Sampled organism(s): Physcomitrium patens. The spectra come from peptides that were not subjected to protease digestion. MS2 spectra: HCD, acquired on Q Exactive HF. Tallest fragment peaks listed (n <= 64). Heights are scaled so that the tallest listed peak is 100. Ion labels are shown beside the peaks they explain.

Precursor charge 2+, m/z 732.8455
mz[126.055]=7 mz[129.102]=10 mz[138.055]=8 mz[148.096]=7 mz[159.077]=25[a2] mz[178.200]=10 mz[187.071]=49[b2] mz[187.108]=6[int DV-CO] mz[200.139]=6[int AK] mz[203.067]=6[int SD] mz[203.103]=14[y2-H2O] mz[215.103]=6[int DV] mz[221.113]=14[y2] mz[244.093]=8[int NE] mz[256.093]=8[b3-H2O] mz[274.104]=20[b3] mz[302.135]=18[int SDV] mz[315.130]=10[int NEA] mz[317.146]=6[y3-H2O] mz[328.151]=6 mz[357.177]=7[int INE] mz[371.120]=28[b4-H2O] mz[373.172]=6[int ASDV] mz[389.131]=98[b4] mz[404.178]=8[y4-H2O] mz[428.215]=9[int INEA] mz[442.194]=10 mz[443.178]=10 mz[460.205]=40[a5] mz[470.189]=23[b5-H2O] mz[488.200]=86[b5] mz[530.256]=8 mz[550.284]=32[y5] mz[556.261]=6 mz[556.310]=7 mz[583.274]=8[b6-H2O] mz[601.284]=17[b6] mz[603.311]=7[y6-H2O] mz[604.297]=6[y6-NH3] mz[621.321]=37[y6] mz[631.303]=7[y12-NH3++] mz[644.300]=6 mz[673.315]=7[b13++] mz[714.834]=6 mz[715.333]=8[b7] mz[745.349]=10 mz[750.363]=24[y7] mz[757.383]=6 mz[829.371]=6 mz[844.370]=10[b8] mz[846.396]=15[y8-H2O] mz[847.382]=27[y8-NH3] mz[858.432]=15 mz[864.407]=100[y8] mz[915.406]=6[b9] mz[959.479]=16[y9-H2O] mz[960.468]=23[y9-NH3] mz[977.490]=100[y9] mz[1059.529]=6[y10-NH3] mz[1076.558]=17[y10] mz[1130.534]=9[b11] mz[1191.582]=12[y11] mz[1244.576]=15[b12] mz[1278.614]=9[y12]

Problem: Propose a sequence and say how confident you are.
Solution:
  DASDVINEAKSNTT (99%)

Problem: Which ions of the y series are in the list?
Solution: y2, y5, y6, y7, y8, y9, y10, y11 and y12.

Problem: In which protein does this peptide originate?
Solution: Uncharacterized protein (LOC112272658, A0A2K1IX92), residues 201 to 214.

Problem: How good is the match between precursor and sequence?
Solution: The theoretical value, m/z 732.8443, yields a relative error of +1.7 ppm.

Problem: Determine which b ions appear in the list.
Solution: b2, b3, b4, b5, b6, b7, b8, b9, b11, b12 and b13.